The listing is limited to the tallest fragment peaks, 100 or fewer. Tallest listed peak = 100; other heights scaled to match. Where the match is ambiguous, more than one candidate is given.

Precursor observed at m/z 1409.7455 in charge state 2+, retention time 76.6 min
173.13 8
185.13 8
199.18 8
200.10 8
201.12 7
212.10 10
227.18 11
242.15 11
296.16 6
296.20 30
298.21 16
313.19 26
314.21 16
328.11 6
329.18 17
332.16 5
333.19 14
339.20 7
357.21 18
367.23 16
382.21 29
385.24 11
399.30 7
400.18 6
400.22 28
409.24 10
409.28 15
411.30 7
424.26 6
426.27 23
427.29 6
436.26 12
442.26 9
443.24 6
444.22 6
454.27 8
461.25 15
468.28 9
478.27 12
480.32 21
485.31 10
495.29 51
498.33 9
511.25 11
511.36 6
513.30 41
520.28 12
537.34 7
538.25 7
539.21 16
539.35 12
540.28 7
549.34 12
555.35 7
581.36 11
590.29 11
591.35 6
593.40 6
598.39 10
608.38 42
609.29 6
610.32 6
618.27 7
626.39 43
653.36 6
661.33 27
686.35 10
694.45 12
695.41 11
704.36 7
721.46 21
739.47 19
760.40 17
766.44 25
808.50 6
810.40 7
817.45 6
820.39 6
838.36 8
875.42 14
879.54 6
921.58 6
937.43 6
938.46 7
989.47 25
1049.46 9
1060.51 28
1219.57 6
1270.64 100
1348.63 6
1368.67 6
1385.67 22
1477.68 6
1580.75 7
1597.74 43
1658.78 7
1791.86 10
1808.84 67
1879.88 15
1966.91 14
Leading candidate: LLSIQALLSAPNPDDPLANDVAEQWK, good, 90%
Chemical formula: C126H200N32O41; Monoisotopic mass: 2817.4549 Da; Precursor mass error: +7.7 ppm; Explained intensity: 63%; Taxon: Homo sapiens; Residues the ladder does not order: P11-N12, P13-D14, P16-L17, W25-K26
Fragment annotation: 173.13 -> LS-CO internal | 185.13 -> AL internal | 199.18 -> a2 | 200.10 -> QA internal | 201.12 -> LS internal | 212.10 -> PN internal | 227.18 -> b2 | 242.15 -> IQ internal | 296.20 -> b3-H2O | 298.21 -> ALL internal | 313.19 -> IQA internal | 314.21 -> b3 | 328.11 -> PDD internal | 329.18 -> SIQ internal | 333.19 -> y2 | 385.24 -> ALLS internal | 399.30 -> a4 | 400.18 -> ANDV internal | 400.22 -> SIQA internal | 409.28 -> b4-H2O | 426.27 -> IQAL internal | 427.29 -> b4 | 442.26 -> LSIQ internal | 443.24 -> y3-H2O | 444.22 -> y3-NH3 | 461.25 -> y3 | 511.25 -> PLAND internal | 537.34 -> b5-H2O | 538.25 -> PDDPL internal | 539.21 -> PNPDD internal | 555.35 -> b5 | 590.29 -> y4 | 598.39 -> a6 | 608.38 -> b6-H2O | 609.29 -> PDDPLA internal | 610.32 -> PLANDV internal | 626.39 -> b6 | 661.33 -> y5 | 721.46 -> b7-H2O | 739.47 -> b7 | 760.40 -> y6 | 875.42 -> y7 | 921.58 -> b9-H2O | 989.47 -> y8 | 1060.51 -> y9 | 1270.64 -> y11 | 1385.67 -> y12 | 1597.74 -> y14 | 1808.84 -> y16 | 1879.88 -> y17 | 1966.91 -> y18

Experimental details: organism=Homo sapiens. Experimental condition: clinical group: histologically normal; time: adult; material: monocytes; extract: basic reversed-phase peptide fractionation; method: basic reversed-phase fractionation, LTQ Orbitrap Elite; fraction: 05. Precursor fragmentation: HCD.